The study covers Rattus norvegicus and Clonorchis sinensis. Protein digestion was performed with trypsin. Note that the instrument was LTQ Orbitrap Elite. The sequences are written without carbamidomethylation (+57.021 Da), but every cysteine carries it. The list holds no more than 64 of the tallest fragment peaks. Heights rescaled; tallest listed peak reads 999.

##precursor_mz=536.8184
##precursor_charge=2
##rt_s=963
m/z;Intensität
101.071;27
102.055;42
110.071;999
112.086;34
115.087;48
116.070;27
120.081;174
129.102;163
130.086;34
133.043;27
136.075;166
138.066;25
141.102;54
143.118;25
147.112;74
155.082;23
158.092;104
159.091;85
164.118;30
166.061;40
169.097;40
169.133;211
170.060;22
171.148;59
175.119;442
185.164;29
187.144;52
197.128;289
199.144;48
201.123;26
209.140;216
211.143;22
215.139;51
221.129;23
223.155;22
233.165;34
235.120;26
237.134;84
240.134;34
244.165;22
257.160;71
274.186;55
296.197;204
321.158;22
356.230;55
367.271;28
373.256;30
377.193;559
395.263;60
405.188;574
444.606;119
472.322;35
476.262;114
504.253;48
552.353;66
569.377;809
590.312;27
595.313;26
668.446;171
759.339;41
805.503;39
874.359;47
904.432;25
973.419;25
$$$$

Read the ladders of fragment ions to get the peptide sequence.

For precursor m/z 536.8184 and charge 2+: neutral mass 1071.622 Da.

The y ladder begins at 19.018 (water plus a proton) and is read from the C-terminus:
y1 175.119: +156.101 = R
y2 274.186: +99.067 = V
y3 373.256: +99.070 = V
y4 472.322: +99.066 = V
y5 569.377: +97.055 = P
y6 668.446: +99.069 = V
y7 805.503: +137.057 = H
From the last y ion to the whole peptide (MH+): 267.13 = unidentified residues

From a start of one proton (1.007), the b ions read from the N-terminal end:
b 405.188: +404.181 = unidentified residues
b 504.253: +99.065 = V

That gives (267.13 Da)HVPVVVR; these steps do not settle the rest.

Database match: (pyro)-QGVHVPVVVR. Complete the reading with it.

The gap of 267.13 is (pyro)-QGV, calculated 267.122.
Calculated mass 1071.619 Da; observed 1071.622 Da.

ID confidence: 99%
Ions assigned:
110.071 → immonium H
569.377 → y5
405.188 → b4
377.193 → a4
175.119 → y1
197.128 → VP internal
209.140 → VH-28 internal
169.133 → VP-28 internal
296.197 → VPV internal
668.446 → y6
476.262 → a5
158.092 → y1-17
237.134 → VH internal
257.160 → y2-17
552.353 → y5-17
395.263 → VPVV internal
171.148 → VV-28 internal
356.230 → y3-17
274.186 → y2
504.253 → b5
199.144 → VV internal
805.503 → y7
472.322 → y4
112.086 → immonium R-17
240.134 → a3
373.256 → y3
101.071 → immonium Q